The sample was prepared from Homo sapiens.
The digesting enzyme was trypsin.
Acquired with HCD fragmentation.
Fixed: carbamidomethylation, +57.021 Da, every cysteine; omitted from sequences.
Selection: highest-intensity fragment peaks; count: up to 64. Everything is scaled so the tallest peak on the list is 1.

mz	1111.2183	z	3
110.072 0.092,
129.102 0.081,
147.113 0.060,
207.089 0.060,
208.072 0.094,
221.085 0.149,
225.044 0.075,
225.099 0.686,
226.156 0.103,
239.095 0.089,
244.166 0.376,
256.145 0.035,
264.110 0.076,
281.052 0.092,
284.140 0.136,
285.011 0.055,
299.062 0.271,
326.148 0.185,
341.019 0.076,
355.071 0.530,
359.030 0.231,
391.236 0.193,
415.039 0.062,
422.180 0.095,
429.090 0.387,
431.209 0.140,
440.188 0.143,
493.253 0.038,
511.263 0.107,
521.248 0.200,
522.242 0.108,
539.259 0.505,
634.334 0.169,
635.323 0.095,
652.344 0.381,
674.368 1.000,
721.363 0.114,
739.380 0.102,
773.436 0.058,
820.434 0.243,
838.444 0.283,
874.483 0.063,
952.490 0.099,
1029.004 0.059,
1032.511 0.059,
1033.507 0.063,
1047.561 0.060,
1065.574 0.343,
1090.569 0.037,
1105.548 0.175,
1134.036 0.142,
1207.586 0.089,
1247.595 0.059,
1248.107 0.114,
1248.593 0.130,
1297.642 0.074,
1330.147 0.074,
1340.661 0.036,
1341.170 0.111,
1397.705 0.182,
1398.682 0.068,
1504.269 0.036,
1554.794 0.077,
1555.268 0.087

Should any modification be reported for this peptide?
Yes. To report: oxidation on M21.

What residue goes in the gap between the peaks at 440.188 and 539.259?
The spacing of 99.071 matches valine (V), whose residue mass is 99.068.

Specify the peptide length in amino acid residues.
The peptide has 29 residues.

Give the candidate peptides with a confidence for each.
SHTNVLSVNLPDNFTLKEDGM[Oxidation]ETVPWFPK (confidence 99%)

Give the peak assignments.
147.11 -> y(1), 244.17 -> y(2), 391.24 -> y(3), 674.37 -> y(5), 773.44 -> y(6), 874.48 -> y(7), 1207.59 -> y(10), 1134.04 -> y(19)²⁺, 1247.60 -> y(21)²⁺, 1340.66 -> y(23)²⁺, 225.10 -> b(2), 326.15 -> b(3), 440.19 -> b(4), 539.26 -> b(5), 652.34 -> b(6), 739.38 -> b(7), 838.44 -> b(8), 952.49 -> b(9), 1065.57 -> b(10), 129.10 -> y(1)-H2O, 226.16 -> y(2)-H2O, 207.09 -> b(2)-H2O, 422.18 -> b(4)-H2O, 521.25 -> b(5)-H2O, 634.33 -> b(6)-H2O, 635.32 -> b(6)-NH3, 721.36 -> b(7)-H2O, 820.43 -> b(8)-H2O, 1047.56 -> b(10)-H2O, 511.26 -> a(5), 1105.55 -> precursor-NH3³⁺, 256.15 -> internal PW-CO, 284.14 -> internal PW, 431.21 -> internal PWF, 110.07 -> immonium H, 1248.11 -> y(21)²⁺ iso1, 1341.17 -> y(23)²⁺ iso1

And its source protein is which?
Tryptophan 5-hydroxylase 1 (TPH1, P17752), residues 82 to 110.

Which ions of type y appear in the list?
y1, y2, y3, y5, y6, y7, y10, y19, y21 and y23.

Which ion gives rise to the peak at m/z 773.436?
m/z 773.436 = y(6); the last 6 residues (VPWFPK), charge 1+.